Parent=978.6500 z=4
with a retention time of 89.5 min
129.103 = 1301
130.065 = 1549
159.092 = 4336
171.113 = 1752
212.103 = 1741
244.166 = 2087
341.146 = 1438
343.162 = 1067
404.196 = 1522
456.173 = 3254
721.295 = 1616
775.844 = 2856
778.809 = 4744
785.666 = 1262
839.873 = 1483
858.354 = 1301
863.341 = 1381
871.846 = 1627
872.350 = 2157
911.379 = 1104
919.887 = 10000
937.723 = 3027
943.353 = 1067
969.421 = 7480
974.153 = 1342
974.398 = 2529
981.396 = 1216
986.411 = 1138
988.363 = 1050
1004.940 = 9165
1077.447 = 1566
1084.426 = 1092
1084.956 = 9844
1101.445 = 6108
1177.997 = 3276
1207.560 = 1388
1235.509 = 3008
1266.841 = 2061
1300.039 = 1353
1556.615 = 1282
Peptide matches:
1. IGGDGNNKDDDPNEDWC(cam)AVC(cam)QNGGDLLC(cam)C(cam)EKC(cam)PK via the M+1 peak (prob. 90%)
Mods: carbamidomethylation on C17, carbamidomethylation on C20, carbamidomethylation on C28, carbamidomethylation on C29 and carbamidomethylation on C32
Calculated monoisotopic mass: 3909.5757 Da
Bond coverage: 17 of 33
Protein: E3 ubiquitin-protein ligase TRIM33 (TRIM33, Q9UPN9)
Location: 874-907
Observed mass: 3910.571 Da (M+1 peak)
Residues the ladder does not order: I1-G2, G3-D4, G5-D10, P12-N13, N22-D25, C28-K31, P33-K34
Assignments: y15++ at 919.89; y18++ at 1084.96; y17++ at 1004.94; y16++ at 969.42; b11 at 1101.45; b15++ at 778.81; imm(W) at 159.09; y19++ at 1178.00; internal DPNE at 456.17; y20++ at 1235.51; y13++ at 775.84; prec-NH3++++ 13C at 974.40; b16++ 13C at 872.35; y2 at 244.17; b2 at 171.11; internal PN at 212.10; b16++ at 871.85; b14++ at 721.30; y8-NH3 at 1077.45; y3 at 404.20; y14++ at 839.87; internal PNE at 341.15; y9 at 1207.56; b16-NH3++ at 863.34; y21++ at 1300.04; prec-NH3++++ at 974.15; y1-H2O at 129.10; b15 at 1556.62; y19+++ at 785.67; y7 at 981.40; b10 at 986.41; y15-NH3++ at 911.38; b11-NH3 at 1084.43; b4 at 343.16; b17-NH3++ at 943.35

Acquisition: The origin of the sample is Homo sapiens. Recorded for this sample: strain: K562; material: cytoplasmic fraction; extract: total protein; method: nanoLC-MS/MS Q Exactive Plus, data-dependent. Proteins were subjected to digestion with trypsin. Dissociation method: HCD.